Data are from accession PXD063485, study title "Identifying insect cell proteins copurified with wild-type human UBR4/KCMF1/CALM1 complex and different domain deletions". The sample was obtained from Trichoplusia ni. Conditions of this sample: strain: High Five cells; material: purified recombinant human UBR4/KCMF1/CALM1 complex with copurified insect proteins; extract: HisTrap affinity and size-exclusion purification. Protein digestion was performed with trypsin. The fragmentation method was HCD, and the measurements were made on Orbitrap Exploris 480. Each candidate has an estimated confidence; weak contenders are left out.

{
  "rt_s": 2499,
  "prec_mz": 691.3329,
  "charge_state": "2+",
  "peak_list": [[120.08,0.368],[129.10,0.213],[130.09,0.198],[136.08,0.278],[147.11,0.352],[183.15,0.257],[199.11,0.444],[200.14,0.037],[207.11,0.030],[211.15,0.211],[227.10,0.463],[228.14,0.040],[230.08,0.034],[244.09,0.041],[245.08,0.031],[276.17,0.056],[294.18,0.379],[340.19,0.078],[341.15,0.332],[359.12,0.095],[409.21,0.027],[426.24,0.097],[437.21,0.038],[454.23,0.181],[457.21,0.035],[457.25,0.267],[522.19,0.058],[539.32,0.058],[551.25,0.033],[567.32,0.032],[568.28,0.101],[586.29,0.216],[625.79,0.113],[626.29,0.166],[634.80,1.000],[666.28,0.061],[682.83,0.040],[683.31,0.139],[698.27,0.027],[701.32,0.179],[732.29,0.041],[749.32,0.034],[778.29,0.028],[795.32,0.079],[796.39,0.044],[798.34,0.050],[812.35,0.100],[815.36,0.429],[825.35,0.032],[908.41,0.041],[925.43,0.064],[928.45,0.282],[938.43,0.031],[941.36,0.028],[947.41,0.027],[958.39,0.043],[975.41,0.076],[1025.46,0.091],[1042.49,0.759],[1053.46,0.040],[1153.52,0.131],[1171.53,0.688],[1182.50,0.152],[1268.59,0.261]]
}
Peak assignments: y1 +K (147.11); y2 +F (294.18); y3 +Y (457.25); y4 +E (586.29); y5 +D (701.32); y6 +N (815.36); y7 +L (928.45); y8 +N (1042.49); y9 +E (1171.53); y10 +P (1268.59); y10²⁺ (634.80); b2 +LP (211.15); b3 +E (340.19); b4 +N (454.23); b5 +L (567.32); b7 +ND (796.39); b8 +E (925.43); y1-H2O (129.10); y1-NH3 (130.09); y2-H2O (276.17); y4-H2O (568.28); y5-H2O (683.31); y6-NH3 (798.34); y8-NH3 (1025.46); y9-H2O (1153.52); y10-H2O²⁺ (625.79); y10-NH3²⁺ (626.29); b4-NH3 (437.21); b8-NH3 (908.41); a2 (183.15); a4 (426.24); a5 (539.32); p-NH3²⁺ (682.83); int(PE-CO) (199.11); int(NL-CO) (200.14); int(PE) (227.10); int(NL) (228.14); int(ND) (230.08); int(EN) (244.09); int(DE) (245.08); int(PEN) (341.15); int(NDE) (359.12); int(NLND) (457.21); int(NDEY) (522.19); F immonium (120.08); Y immonium (136.08)
Interpretation: LPENLNDEYFK, probability 99%
Modifications: none; Monoisotopic mass: 1380.6561 Da; Error: -3.5 ppm; Bonds covered: 10 of 10; Species: Trichoplusia ni; Order not shown by the fragments: none